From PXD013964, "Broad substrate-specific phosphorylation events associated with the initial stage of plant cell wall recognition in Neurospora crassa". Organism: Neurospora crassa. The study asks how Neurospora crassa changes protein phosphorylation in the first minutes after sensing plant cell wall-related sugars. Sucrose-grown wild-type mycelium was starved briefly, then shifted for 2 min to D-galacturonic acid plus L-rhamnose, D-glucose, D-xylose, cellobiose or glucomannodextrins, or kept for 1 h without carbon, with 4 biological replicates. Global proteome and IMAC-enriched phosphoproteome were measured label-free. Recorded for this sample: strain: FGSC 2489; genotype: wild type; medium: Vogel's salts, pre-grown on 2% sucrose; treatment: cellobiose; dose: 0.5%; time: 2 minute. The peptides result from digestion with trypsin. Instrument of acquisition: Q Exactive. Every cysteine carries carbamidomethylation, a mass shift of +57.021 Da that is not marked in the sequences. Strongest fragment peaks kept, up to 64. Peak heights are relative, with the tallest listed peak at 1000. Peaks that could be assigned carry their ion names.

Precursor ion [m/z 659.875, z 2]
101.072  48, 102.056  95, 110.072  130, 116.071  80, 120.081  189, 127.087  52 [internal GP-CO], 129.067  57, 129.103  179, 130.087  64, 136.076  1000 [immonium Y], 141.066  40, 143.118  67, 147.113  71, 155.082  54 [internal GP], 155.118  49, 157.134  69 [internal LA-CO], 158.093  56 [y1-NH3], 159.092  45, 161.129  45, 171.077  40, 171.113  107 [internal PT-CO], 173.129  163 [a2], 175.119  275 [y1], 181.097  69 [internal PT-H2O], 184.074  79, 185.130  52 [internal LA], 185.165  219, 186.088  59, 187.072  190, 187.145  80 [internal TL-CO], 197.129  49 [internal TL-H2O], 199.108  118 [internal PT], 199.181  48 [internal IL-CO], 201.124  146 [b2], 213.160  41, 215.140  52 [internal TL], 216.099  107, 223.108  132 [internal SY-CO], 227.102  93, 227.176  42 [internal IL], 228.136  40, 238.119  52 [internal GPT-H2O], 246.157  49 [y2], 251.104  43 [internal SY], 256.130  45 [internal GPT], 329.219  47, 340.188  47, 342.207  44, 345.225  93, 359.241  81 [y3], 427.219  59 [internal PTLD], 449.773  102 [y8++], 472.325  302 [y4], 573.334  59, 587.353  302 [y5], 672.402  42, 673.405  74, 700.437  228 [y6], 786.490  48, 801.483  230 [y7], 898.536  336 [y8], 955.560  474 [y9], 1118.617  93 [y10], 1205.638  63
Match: LSYGPTLDILAR
Match probability: 99%
Formula: C60H99N15O18
Intensity explained: 66%
Bonds covered: 10 of 11
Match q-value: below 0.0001
From protein: Aminotransferase (NCU03500, F5HES1)
Location: 448-459
Taxon: Neurospora crassa